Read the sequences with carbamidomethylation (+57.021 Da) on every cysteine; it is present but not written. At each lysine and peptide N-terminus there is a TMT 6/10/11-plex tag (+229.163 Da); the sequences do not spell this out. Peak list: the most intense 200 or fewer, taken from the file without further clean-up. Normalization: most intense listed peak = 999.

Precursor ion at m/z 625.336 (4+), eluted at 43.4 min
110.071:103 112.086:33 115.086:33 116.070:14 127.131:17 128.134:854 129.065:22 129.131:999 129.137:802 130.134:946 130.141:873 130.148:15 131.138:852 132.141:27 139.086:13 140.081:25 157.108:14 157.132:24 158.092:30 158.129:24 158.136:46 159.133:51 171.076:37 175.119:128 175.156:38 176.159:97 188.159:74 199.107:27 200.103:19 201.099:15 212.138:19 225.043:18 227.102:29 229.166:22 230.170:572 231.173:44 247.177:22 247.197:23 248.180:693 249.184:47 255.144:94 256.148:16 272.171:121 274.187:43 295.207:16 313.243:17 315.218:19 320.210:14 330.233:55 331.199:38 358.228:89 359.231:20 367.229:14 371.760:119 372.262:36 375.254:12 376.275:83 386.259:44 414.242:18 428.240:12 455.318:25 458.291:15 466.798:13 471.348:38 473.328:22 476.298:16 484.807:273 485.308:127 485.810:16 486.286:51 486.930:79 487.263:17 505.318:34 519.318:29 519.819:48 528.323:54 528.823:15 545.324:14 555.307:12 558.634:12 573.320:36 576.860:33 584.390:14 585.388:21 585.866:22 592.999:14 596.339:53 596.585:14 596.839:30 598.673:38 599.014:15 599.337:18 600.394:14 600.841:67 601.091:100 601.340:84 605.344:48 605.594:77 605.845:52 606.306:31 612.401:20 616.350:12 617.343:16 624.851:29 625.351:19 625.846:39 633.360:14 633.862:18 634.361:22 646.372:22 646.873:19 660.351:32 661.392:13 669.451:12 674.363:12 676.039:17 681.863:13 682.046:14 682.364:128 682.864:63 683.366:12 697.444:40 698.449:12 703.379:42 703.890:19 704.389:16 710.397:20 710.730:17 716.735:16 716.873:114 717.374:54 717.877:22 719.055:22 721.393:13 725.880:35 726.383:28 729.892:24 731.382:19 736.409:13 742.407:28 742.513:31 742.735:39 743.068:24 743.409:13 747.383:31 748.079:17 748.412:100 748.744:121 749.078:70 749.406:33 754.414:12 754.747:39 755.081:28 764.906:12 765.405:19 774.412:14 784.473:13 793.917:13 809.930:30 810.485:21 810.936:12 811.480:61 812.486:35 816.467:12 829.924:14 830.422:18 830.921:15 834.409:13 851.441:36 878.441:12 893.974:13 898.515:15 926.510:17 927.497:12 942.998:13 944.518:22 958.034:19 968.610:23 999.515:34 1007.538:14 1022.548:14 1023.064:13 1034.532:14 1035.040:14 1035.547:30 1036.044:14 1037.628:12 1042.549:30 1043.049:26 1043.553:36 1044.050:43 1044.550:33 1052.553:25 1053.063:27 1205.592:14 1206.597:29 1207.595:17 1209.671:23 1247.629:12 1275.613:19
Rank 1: QQSSSSKGDS[Phospho]PELKPR (prob. 0.99)
Elemental formula: C94[13C]12H180N26[15N]3O37P | Matched intensity: 67% | From protein: Disabled homolog 2-interacting protein (DAB2IP, Q5VWQ8) | Species: Homo sapiens | Precursor neutral mass: 2497.315 Da | Order taken from the database: G8-D9, P11-E12
Ions assigned:
y1+ 175.119
y2+ 272.171
y3++ 315.218
y4+ 742.513
y4++ 371.760
y6+ 968.610
y6++ 484.807
b1+ 358.228
b2+ 486.286
b3+ 573.320
b4+ 660.351
b5+ 747.383
b6+ 834.409
b7++ 596.339
b9++ 682.364
y1-H2O+ 157.108
y1-NH3+ 158.092
y2-NH3+ 255.144
y3-NH3+ 612.401
y6-NH3++ 476.298
y7-H3PO4+ 1037.628
y7-H3PO4++ 519.318
y9-H3PO4+ 1209.671
y9-H3PO4++ 605.344
y14-H3PO4++ 958.034
b3-H2O+ 555.307
b10-H3PO4++ 716.873
b11-H3PO4++ 765.405
b12-H3PO4++ 829.924
a1+ 330.233
a2+ 458.291
a3+ 545.324
precursor-H3PO4++++ 600.841
internal-PE-CO 199.107
internal-PE 227.102
internal-KP 455.318
internal-LK 471.348
internal-ELK 600.394
internal-SKGD 617.343
internal-PELK 697.444
Imm-R-NH3 112.086
cleaved tag 230.170
reporter 127.131
reporter 128.134
reporter 129.131
reporter 129.137
reporter 130.134
reporter 130.141
reporter 130.148
reporter 131.138
reporter M+1 132.141
cleaved tag M+1 231.173
y2-NH3+ M+1 256.148
b1+ M+1 359.231
y4++ M+1 372.262
y6++ M+1 485.308
y6++ M+2 485.810
b7++ M+1 596.839
precursor-H3PO4++++ M+1 601.091
precursor-H3PO4++++ M+2 601.340
y9-H3PO4++ M+1 605.845
b9++ M+1 682.864
b9++ M+2 683.366
internal-PELK M+1 698.449
b10-H3PO4++ M+1 717.374
b10-H3PO4++ M+2 717.877
b12-H3PO4++ M+1 830.422
b12-H3PO4++ M+2 830.921

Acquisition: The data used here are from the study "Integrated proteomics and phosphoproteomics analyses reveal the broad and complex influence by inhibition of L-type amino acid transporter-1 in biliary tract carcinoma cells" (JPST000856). Derived from Homo sapiens. Conditions of this sample: strain: KKU-213; material: biliary tract cancer cells; extract: IMAC phosphopeptide enrichment. Enzymatic digestion was performed using trypsin. For these measurements the instrument was Q Exactive.